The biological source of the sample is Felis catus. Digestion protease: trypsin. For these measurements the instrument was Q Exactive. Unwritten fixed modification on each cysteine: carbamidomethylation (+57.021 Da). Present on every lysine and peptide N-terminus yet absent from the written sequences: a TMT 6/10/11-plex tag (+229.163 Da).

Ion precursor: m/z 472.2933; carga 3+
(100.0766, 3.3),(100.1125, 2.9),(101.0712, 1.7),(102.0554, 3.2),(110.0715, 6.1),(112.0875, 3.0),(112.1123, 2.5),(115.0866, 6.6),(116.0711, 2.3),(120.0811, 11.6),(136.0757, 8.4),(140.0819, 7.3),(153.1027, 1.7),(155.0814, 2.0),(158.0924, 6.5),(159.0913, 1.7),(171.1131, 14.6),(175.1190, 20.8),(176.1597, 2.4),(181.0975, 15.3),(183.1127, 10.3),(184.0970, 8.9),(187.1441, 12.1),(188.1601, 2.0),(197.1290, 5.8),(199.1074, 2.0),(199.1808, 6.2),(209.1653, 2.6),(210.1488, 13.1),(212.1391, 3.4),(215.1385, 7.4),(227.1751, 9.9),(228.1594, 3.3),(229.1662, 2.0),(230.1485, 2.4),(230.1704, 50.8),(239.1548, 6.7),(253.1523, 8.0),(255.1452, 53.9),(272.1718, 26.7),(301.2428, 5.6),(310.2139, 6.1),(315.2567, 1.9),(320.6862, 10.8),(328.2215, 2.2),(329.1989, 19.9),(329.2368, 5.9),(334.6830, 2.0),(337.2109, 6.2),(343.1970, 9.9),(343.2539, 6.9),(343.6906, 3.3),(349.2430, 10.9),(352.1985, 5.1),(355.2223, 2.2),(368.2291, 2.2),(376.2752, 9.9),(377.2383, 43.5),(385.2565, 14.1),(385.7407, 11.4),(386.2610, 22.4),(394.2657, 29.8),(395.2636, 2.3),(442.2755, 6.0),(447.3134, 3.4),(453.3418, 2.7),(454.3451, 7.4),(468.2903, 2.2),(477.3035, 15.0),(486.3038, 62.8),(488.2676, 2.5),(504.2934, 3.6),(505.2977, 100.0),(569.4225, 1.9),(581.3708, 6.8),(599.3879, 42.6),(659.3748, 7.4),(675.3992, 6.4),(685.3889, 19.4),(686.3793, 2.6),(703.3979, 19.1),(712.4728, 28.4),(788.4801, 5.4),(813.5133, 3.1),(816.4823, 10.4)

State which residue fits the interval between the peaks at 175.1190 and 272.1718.
The interval measures 97.0528 and matches proline (P), residue mass 97.0528.

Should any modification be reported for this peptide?
Negative.

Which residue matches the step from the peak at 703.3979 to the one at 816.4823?
The two peaks differ by 113.0844; this matches leucine or isoleucine (L/I), residue mass 113.0841.

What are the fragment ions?
101.07 immonium Q | 112.09 immonium R-NH3 | 120.08 immonium F | 158.09 y1-NH3 | 171.11 internal PT-CO | 175.12 y1 | 181.10 internal PT-H2O | 187.14 internal TL-CO | 197.13 internal TL-H2O | 199.11 internal PT | 199.18 internal LL-CO | 215.14 internal TL | 227.18 internal LL | 230.17 cleaved tag | 255.15 y2-NH3 | 272.17 y2 | 310.21 internal TLL-H2O | 328.22 internal TLL | 349.24 a1 | 368.23 y3-NH3 | 377.24 b1 | 385.26 y3 | 468.29 y4-H2O | 477.30 a2 | 486.30 y4 | 488.27 b2-NH3 | 505.30 b2 | 599.39 y5 | 675.40 a4 | 685.39 b4-H2O | 703.40 b4 | 712.47 y6 | 813.51 y7 | 816.48 b5

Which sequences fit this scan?
FQPTLLTLPR
How sure: very high, 99%
Next best: nothing close